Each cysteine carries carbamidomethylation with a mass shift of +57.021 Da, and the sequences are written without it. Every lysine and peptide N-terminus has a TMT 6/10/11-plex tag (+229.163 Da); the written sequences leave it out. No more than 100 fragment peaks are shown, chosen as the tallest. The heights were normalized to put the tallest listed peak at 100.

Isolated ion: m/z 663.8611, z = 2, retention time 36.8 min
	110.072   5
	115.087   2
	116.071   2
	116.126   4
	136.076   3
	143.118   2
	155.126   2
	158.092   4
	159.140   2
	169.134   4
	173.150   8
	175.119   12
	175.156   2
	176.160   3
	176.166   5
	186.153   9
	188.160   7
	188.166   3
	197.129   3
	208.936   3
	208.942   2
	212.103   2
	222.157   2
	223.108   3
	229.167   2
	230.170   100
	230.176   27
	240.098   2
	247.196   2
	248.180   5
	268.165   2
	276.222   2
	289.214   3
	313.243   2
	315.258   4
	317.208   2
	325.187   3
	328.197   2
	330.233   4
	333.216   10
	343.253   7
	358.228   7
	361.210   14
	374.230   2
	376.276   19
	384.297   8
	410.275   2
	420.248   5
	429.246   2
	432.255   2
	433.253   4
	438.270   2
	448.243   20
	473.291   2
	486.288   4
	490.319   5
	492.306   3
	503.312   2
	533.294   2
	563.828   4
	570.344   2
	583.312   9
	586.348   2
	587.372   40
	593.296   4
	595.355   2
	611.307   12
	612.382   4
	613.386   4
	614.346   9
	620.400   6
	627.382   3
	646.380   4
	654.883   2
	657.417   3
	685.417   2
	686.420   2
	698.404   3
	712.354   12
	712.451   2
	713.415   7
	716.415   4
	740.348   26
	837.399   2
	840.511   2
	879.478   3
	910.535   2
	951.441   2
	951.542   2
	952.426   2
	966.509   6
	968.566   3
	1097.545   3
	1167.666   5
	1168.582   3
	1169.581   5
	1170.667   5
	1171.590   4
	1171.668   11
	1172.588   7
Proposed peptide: MSYEPNK
ID confidence: 0.99
Modifications: only the fixed ones; Molecular formula: C53[13C]8H97N11[15N]2O17S; Share of listed intensity explained: 49%; Protein: AT-rich interactive domain-containing protein 1A (ARID1A, O14497); Location: 1224-1230; Neutral mass: 1325.708 Da
Annotation:
136.076	immonium Y
230.170	cleaved tag
333.216	a1
361.210	b1
376.276	y1
420.248	a2
448.243	b2
473.291	y2-NH3
490.319	y2
570.344	y3-NH3
583.312	a3
587.372	y3
593.296	b3-H2O
611.307	b3
698.404	y4-H2O
712.354	a4
716.415	y4
740.348	b4
837.399	b5
879.478	y5
951.441	b6
966.509	y6

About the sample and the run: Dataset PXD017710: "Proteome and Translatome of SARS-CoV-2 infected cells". Source organism: Homo sapiens. Sample details: run type: fraction series; material: cells; fraction: 4. Cleaved with trypsin. Spectra were acquired by HCD fragmentation; the instrument was Q Exactive HF.